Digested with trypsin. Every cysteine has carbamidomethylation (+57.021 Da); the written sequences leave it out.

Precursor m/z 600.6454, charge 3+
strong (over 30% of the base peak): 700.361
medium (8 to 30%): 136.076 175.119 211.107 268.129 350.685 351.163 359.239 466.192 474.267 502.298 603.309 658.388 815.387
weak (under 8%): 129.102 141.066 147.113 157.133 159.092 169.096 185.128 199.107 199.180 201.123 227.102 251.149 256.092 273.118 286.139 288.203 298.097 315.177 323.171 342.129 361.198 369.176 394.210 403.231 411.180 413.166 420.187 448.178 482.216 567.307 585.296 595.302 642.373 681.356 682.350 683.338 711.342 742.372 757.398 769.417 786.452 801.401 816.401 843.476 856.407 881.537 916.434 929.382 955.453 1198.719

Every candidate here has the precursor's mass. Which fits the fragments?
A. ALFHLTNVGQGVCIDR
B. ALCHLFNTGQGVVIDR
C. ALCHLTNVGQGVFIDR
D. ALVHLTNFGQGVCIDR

Result: B, ALCHLFNTGQGVVIDR.

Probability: 0.99
Fragment ions:
y(1): 175.119
y(6): 658.388
y(4): 502.298
y(11)^2+: 603.309
int FNTG: 420.187
y(3): 403.231
b(5): 595.302
a(2): 157.133
y(8): 843.476
int LCH: 411.180
b(7): 856.407
a(5): 567.307
b(4): 482.216
y(7): 786.452
b(6): 742.372
y(7)-NH3: 769.417
y(2)-NH3: 273.118
b(2): 185.128